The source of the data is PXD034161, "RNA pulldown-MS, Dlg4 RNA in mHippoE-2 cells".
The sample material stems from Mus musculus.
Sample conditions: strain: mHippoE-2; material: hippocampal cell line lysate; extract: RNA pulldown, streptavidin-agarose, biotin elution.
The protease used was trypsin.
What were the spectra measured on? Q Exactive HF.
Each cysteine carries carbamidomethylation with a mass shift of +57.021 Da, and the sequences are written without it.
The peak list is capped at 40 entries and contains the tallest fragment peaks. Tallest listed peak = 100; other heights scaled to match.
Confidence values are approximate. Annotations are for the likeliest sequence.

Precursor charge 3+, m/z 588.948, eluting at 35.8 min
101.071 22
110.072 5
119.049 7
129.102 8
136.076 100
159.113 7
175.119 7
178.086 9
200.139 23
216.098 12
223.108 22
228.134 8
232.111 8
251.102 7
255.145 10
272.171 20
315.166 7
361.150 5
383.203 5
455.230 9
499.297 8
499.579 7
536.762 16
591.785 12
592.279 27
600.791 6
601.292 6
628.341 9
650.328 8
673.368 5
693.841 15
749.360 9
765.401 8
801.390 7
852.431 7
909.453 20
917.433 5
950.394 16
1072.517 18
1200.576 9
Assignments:
ion	m/z
immonium Y	136.076
y10-NH3 2+	592.279
internal VQ-CO	200.139
immonium Q	101.071
a2	223.108
y2	272.171
y8	909.453
y9	1072.517
y9 2+	536.762
y12 2+	693.841
y10-H2O 2+	591.785
internal SQ	216.098
y2-NH3	255.145
y8 2+	455.230
y13-NH3 2+	749.360
y10	1200.576
y5	628.341
internal VQ	228.134
y4	499.297
y11 2+	650.328
y6	765.401
b2	251.102
y7	852.431
y14 2+	801.390
internal QSV	315.166
y1	175.119
y10 2+ isotope	601.292
y10 2+	600.791
immonium H	110.072
b3-H2O	361.150
y6 2+	383.203
Peptide: YSQSVQYGSHENIPR [very strong]
Modified residues: none
Elemental formula: C76H113N23O26
Explained intensity: 86%
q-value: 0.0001
From protein: Helicase-like transcription factor (Hltf, Q6PCN7)
Residues: 13-27
Observed mass: 1763.822 Da